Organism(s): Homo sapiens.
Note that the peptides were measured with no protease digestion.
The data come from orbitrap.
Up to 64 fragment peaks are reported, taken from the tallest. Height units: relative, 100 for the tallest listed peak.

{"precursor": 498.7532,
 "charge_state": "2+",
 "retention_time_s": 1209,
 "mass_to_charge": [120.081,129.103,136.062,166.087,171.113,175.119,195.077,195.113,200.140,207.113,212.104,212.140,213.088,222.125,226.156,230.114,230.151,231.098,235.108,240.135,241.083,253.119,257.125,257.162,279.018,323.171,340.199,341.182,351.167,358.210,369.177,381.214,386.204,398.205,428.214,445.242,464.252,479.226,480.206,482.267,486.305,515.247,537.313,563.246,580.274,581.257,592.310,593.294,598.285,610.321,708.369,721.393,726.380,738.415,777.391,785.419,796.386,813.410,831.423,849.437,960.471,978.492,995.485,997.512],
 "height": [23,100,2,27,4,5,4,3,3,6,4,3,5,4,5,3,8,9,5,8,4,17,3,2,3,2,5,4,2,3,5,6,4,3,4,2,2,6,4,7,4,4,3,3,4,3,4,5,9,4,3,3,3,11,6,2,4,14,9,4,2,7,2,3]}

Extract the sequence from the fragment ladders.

The 2+ precursor ion, m/z 498.7532, has neutral mass 995.492 Da.

y series, C-terminal residue first, counted from water plus a proton (19.018):
y1 166.087: +147.069 = F
y2 253.119: +87.032 = S
y3 381.214: +128.095 = K
y4 482.267: +101.053 = T
y5 610.321: +128.054 = Q
y6 738.415: +128.094 = K
From the last y ion to the whole peptide (MH+): 258.08 = a gap consistent with E + E

Here is the b series, read from the N-terminus and starting from a proton (1.007):
b? 515.247: +514.240 = a gap (residues unknown)
b? 831.423: +316.176 = a gap (residues unknown)
Last b -> MH+ - H2O (whole peptide): 147.07 = F

So far the sequence reads {258.08}KQTKSF, with masses in place of the unread parts.

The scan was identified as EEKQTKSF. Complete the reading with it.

EE accounts for the 258.08 gap (calc. 258.085).
Whole peptide: calculated 995.492 Da, measured 995.492.

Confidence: confident, 99%
Peak identities:
F immonium 120.081
y1 166.087
int QT-H2O 212.104
int TK-H2O 212.140
int QT 230.114
int TK 230.151
a2 231.098
y2-H2O 235.108
b2-H2O 241.083
y2 253.119
int KQ 257.162
int KQT-H2O 340.199
int KQT 358.210
b3-H2O 369.177
y3 381.214
int EKQ 386.204
int QTKS 445.242
y4-H2O 464.252
y4 482.267
int KQTK 486.305
b4 515.247
y5-H2O 592.310
y5-NH3 593.294
b5-H2O 598.285
y5 610.321
y6-NH3 721.393
b6-H2O 726.380
y6 738.415
b7-H2O 813.410
b7 831.423